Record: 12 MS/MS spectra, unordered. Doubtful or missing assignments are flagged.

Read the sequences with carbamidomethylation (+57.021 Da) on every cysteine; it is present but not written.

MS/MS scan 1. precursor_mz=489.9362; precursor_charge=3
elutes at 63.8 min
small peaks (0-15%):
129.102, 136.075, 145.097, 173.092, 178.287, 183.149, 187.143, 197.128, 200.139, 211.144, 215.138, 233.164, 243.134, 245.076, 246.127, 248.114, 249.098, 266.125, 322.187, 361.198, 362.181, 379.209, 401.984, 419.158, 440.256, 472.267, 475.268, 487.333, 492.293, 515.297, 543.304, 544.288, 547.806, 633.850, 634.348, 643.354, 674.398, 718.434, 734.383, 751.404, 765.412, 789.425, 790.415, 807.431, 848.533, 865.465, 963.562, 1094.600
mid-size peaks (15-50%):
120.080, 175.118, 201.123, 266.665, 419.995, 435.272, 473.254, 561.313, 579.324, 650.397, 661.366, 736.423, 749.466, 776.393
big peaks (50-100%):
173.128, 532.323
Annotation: y1 175.12, y2 322.19, y3 435.27, y4 532.32, y4²⁺ 266.67, y5 661.37, y6 776.39, b2 266.13, b3 379.21, b4 492.29, b5 579.32, b7 807.43, y4-NH3 515.30, y5-H2O 643.35, b2-H2O 248.11, b2-NH3 249.10, b3-H2O 361.20, b3-NH3 362.18, b4-NH3 475.27, b5-H2O 561.31, b6-H2O 674.40, b7-H2O 789.43, b7-NH3 790.42, int(LS-CO) 173.13, int(PL-CO) 183.15, int(LS) 201.12, int(PL) 211.14, int(DE) 245.08, immonium F 120.08
Ranking: {"QHLLSIDEPLFR": "99%"}
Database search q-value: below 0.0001
Order taken from the database: Q1-H2

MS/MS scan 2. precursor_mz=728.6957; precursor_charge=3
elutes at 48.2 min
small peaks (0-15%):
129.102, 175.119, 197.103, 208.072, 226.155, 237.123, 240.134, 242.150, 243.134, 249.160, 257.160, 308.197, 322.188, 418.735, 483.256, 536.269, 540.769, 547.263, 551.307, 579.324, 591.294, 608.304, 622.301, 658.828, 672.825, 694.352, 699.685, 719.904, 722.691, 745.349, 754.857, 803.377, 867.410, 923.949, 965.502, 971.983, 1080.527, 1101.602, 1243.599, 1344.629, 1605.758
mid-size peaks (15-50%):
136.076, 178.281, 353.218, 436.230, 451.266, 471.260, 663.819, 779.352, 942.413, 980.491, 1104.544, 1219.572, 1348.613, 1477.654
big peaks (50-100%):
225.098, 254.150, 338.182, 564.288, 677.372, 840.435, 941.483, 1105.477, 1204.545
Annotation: y1 175.12, y2 322.19, y3 436.23, y4 564.29, y5 677.37, y6 840.44, y7 941.48, y8 1104.54, y9 1219.57, y10 1348.61, y11 1477.65, y12 1605.76, y12²⁺ 803.38, y13²⁺ 867.41, y14²⁺ 923.95, y15²⁺ 980.49, y16³⁺ 699.69, b2 225.10, b3 338.18, b4 451.27, b5 579.32, b7²⁺ 418.74, b8 965.50, b8²⁺ 483.26, b9 1080.53, b9²⁺ 540.77, b10 1243.60, b10²⁺ 622.30, b11²⁺ 672.83, y4-NH3 547.26, y15-NH3²⁺ 971.98, b11-H2O²⁺ 663.82, b12-H2O²⁺ 745.35, a2 197.10, prec-H2O³⁺ 722.69, int(LQ) 242.15, int(QK) 257.16, immonium Y 136.08
Ranking: {"SHLLQKEEDYTYIQNFR": "99%"}
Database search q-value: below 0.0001
Order taken from the database: none

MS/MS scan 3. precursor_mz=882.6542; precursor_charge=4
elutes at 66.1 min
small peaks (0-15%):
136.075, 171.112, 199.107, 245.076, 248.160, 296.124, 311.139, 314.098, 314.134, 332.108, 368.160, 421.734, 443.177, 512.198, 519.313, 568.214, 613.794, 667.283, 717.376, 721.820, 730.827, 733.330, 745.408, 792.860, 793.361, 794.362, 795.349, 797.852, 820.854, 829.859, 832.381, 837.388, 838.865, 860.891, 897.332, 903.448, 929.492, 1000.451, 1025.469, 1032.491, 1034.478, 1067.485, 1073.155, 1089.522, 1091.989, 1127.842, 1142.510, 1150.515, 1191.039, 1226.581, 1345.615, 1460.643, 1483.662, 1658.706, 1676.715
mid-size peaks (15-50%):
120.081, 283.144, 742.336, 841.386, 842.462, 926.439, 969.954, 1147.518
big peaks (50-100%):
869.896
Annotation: y2 248.16, y5 519.31, y7 745.41, y8 842.46, y8²⁺ 421.73, y9 929.49, y10 1089.52, y11 1226.58, y11²⁺ 613.79, y13 1483.66, y13²⁺ 742.34, y14²⁺ 792.86, y15²⁺ 841.39, y16²⁺ 869.90, y17²⁺ 926.44, y18²⁺ 969.95, y19²⁺ 1034.48, y20²⁺ 1091.99, y21²⁺ 1142.51, y22²⁺ 1191.04, y22³⁺ 794.36, y29³⁺ 1073.16, b2 311.14, b3 368.16, b6 717.38, b7 903.45, b8 1032.49, b9 1147.52, b11 1345.62, b12 1460.64, b12²⁺ 730.83, b13²⁺ 795.35, b14 1676.72, b14²⁺ 838.87, y13-H2O²⁺ 733.33, y15-H2O²⁺ 832.38, y16-H2O²⁺ 860.89, y19-H2O²⁺ 1025.47, b12-H2O²⁺ 721.82, b14-H2O 1658.71, b14-H2O²⁺ 829.86, a2 283.14, int(GL) 171.11, int(PT) 199.11, int(ED) 245.08, int(DPT-H2O) 296.12, int(DES-H2O) 314.10, int(DPT) 314.13, int(DES) 332.11, int(EDPT) 443.18, int(HWED) 568.21, immonium F 120.08, immonium Y 136.08, y14²⁺ M+1 793.36
Ranking: {"FYGLVHWEDPTDESLGPTPCHCSPPEGTITK": "99%"}
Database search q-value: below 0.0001
Order taken from the database: F1-Y2, L4-H6, P19-C20, P25-E26, G27-I29, T30-K31

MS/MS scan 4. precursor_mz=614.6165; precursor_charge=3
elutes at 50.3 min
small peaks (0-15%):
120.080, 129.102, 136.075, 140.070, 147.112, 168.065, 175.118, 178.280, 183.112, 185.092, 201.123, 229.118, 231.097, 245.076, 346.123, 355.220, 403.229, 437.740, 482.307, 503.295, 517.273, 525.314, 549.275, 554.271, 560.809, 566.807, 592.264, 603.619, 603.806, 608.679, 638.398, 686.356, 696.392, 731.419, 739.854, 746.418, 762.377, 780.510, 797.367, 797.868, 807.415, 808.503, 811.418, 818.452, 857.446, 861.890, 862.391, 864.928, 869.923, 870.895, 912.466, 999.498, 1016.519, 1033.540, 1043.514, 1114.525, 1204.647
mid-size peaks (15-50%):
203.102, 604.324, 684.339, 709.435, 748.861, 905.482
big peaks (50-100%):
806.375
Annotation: y1 175.12, y3 403.23, y7²⁺ 437.74, y9²⁺ 560.81, y10²⁺ 604.32, y11²⁺ 684.34, y12²⁺ 748.86, y13²⁺ 806.38, y14²⁺ 870.90, b2 231.10, b3 346.12, y7-NH3 857.45, y12-H2O²⁺ 739.85, y13-H2O²⁺ 797.37, y13-NH3²⁺ 797.87, y14-H2O²⁺ 861.89, a2 203.10, int(SL-H2O) 183.11, int(SL) 201.12, int(VE) 229.12, int(ED) 245.08, immonium F 120.08, y14-H2O²⁺ M+1 862.39
Ranking: {"TEDECSFVSLRDVER": "99%"}
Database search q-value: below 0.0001
Order taken from the database: F7-V8, S9-D12, V13-E14

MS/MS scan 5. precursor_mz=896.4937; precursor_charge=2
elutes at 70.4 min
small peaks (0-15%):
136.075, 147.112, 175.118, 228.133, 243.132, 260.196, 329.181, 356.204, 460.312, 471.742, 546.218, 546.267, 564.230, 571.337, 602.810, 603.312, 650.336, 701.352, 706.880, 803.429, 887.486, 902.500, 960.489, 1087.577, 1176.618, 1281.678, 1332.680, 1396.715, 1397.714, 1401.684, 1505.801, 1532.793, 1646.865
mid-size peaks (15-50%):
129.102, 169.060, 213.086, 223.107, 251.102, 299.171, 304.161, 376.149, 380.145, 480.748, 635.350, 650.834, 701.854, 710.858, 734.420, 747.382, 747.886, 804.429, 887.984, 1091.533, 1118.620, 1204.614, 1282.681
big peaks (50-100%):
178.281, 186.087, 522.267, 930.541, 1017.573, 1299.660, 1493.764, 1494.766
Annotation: y1 147.11, y2 260.20, y4 460.31, b3 356.20, b9 960.49, b9²⁺ 480.75, b10 1091.53, b10²⁺ 546.27, b11 1204.61, b11²⁺ 602.81, b12 1332.68, b14 1532.79, y1-H2O 129.10, b9-H2O²⁺ 471.74, b13-H2O 1401.68, b13-H2O²⁺ 701.35, a11 1176.62, prec-H2O²⁺ 887.49, prec-NH3²⁺ 887.98, immonium Y 136.08, b13-H2O²⁺ M+1 701.85
Ranking: {"QARPTYATAMLQSLLK": "90%"}
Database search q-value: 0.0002
Order taken from the database: Q1-R3, P4-A9, S13-L14

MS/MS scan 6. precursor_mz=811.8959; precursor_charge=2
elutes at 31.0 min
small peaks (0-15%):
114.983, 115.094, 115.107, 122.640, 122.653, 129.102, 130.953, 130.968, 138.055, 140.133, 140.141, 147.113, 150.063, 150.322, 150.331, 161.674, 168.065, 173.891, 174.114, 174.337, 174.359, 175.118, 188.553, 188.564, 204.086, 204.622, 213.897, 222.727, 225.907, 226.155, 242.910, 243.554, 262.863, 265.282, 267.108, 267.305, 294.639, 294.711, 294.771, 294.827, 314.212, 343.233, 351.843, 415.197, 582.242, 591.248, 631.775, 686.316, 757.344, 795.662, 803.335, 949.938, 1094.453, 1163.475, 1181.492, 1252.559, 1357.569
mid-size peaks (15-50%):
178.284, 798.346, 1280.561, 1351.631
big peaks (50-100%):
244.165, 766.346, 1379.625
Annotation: y1 147.11, y2 244.17, y3 343.23, b9 1094.45, b10 1181.49, b10²⁺ 591.25, b11 1280.56, b12 1379.63, y1-H2O 129.10, y2-H2O 226.16, b10-H2O 1163.48, b10-H2O²⁺ 582.24, b11-H2O²⁺ 631.78, a11 1252.56, a12 1351.63
Ranking: {"ACYERGEEVSVVPK": "90%"}
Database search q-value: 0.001
Order taken from the database: A1-V9

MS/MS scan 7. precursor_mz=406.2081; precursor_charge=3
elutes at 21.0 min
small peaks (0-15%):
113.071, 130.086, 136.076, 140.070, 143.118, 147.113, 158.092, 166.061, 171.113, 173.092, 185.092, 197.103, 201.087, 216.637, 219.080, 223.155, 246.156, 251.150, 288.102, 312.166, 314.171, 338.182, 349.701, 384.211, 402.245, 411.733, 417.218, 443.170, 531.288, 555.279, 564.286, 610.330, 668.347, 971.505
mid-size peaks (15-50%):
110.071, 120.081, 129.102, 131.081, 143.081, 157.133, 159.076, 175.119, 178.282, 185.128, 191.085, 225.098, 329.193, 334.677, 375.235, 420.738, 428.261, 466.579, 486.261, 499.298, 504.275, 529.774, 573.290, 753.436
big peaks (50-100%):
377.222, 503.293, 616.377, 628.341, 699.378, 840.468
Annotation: y1 175.12, y3 375.24, y4 503.29, y5 616.38, y6 753.44, y6²⁺ 377.22, y7 840.47, y7²⁺ 420.74, y8 971.51, y8²⁺ 486.26, y9²⁺ 529.77, y10²⁺ 573.29, b2 159.08, y1-NH3 158.09, y7-H2O²⁺ 411.73, y10-H2O²⁺ 564.29, a2 131.08, int(SM-CO) 191.09, int(SH-CO) 197.10, int(SM) 219.08, int(HL-CO) 223.16, int(SH) 225.10, int(HL) 251.15, int(SHL) 338.18, int(SMSH) 443.17, immonium H 110.07
Ranking: {"ASSMSHLQSLR": "99%"}
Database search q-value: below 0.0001
Order taken from the database: S9-L10

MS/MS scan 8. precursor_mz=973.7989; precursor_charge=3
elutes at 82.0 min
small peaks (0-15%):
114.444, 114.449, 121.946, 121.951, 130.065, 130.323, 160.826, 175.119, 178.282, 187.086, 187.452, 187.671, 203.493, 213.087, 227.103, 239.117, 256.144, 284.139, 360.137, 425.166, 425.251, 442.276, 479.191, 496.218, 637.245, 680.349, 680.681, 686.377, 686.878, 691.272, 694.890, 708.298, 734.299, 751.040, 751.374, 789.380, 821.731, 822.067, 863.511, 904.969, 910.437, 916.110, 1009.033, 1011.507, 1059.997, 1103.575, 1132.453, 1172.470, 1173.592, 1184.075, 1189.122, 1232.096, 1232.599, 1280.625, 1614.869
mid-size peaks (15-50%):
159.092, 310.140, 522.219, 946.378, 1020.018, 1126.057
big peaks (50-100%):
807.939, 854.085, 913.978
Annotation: y1 175.12, y4 442.28, y9 863.51, y15²⁺ 694.89, y17 1614.87, y17²⁺ 807.94, y19²⁺ 913.98, y21²⁺ 1020.02, y23²⁺ 1126.06, y25²⁺ 1232.10, y25³⁺ 821.73, y26²⁺ 1280.63, y26³⁺ 854.09, y27³⁺ 916.11, b2 360.14, y4-NH3 425.25, y15-NH3²⁺ 686.38, y19-H2O²⁺ 904.97, y21-NH3²⁺ 1011.51, b10-H2O 1172.47, int(PD) 213.09, int(PE) 227.10, int(WP-CO) 256.14, int(WP) 284.14, int(PPD) 310.14, int(PDPD) 425.17, int(WPPD) 496.22, int(PPDPD) 522.22, int(PDPDPD) 637.25, immonium W 159.09, y15-NH3²⁺ M+1 686.88, y25³⁺ M+1 822.07, y25²⁺ M+1 1232.60
Ranking: {"(ac)-MWPPDPDPDPDPEPAGGSRPGPAVPGLR": "90%"}
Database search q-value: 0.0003
Order taken from the database: P4-D5, P6-D7, P8-D9, P10-D11, P12-E13, P14-R19, P20-V24, P25-L27

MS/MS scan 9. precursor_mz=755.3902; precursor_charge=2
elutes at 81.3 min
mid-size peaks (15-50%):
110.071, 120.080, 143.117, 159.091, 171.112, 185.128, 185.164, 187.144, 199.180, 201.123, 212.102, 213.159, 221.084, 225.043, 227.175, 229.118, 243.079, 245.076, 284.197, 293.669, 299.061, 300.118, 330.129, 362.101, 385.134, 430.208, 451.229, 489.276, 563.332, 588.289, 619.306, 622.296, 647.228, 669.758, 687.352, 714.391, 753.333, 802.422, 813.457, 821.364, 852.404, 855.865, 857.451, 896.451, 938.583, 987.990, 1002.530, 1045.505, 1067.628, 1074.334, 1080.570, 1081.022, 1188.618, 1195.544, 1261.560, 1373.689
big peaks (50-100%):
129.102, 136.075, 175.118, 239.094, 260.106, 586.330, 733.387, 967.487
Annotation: y6 733.39, y7 896.45, y8 967.49, y9 1080.57, b4 430.21, y1-H2O 129.10, y5-NH3 619.31, immonium F 120.08, immonium Y 136.08, immonium W 159.09
Ranking: {"SGVWLAYPDINFK": "90%"}
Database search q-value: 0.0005
Order taken from the database: S1-W4, P8-K13

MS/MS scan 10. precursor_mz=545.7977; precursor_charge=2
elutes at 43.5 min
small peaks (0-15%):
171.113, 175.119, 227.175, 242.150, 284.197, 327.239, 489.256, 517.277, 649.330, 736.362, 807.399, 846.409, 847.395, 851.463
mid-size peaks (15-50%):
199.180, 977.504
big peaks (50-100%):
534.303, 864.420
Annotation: y1 175.12, y4 534.30, y6 736.36, b3 242.15, y4-NH3 517.28, int(LGL) 284.20
Ranking: {"ALGLDSYPVR": "70%", "LAGLDSYPVR": "10%", "another sequence or form": "20%"}
Two adjacent residues could be the other way round.

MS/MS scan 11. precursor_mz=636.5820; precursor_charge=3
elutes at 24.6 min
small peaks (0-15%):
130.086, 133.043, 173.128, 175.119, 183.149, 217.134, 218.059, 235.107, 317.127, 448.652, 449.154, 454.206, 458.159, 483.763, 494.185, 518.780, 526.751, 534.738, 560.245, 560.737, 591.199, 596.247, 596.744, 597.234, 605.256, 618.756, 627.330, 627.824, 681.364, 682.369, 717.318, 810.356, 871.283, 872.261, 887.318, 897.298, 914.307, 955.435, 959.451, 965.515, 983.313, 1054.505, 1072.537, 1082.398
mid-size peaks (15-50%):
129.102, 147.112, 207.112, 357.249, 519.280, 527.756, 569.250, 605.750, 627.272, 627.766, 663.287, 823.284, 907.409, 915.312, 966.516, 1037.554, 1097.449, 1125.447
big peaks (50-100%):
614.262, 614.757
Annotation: y1 147.11, y5 663.29, y6 810.36, y7 907.41, y7²⁺ 454.21, y1-H2O 129.10, y1-NH3 130.09, b7-H2O 823.28, b8-H2O 983.31, immonium C(cam) 133.04
Ranking: {"EMCHPGECPFNCNQK": "90%"}
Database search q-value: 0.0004
Order taken from the database: E1-C8, N11-Q14

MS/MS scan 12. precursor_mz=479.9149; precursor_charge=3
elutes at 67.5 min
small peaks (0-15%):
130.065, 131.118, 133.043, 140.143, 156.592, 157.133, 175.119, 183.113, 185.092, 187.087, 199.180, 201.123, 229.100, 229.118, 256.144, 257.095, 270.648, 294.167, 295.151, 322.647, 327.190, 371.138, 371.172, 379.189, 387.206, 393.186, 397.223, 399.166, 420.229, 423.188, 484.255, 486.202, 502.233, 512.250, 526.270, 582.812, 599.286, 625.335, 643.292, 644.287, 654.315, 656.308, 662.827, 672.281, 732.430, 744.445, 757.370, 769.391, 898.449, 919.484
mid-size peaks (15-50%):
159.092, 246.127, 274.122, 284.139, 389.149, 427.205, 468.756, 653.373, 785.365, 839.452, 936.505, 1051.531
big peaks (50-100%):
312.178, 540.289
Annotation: y1 175.12, y2 312.18, y2²⁺ 156.59, y3 427.21, y4 540.29, y4²⁺ 270.65, y5 653.37, y5²⁺ 327.19, y6 839.45, y6²⁺ 420.23, y7 936.51, y7²⁺ 468.76, y8 1051.53, y8²⁺ 526.27, y9²⁺ 582.81, y10²⁺ 662.83, b2 274.12, b3 387.21, b4 502.23, b5 599.29, b6 785.37, b7 898.45, y2-H2O 294.17, y2-NH3 295.15, y7-NH3 919.48, y10-NH3²⁺ 654.32, a2 246.13, a6 757.37, int(ID-CO) 201.12, int(ID) 229.12, int(PW-CO) 256.14, int(PW) 284.14, int(CID) 389.15, int(PWL) 397.22, int(DPW) 399.17, int(CIDP) 486.20, int(IDPW) 512.25, int(PWLLD) 625.34, immonium C(cam) 133.04, immonium W 159.09
Ranking: {"ICIDPWLLDHR": "99%"}
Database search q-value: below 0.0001
Order taken from the database: none

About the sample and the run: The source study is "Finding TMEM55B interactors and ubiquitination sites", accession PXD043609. Taxonomy: Homo sapiens. The study asks how the lysosomal protein TMEM55B coordinates cellular responses to oxidative stress. GFP-tagged TMEM55B (wild type or the PPXY-motif mutant P66A) was immunoprecipitated from U2OS cells treated with or without sodium arsenite, and the interactors and ubiquitination sites of TMEM55B were identified by mass spectrometry. Digested with trypsin. These are HCD spectra acquired on Orbitrap Fusion Lumos.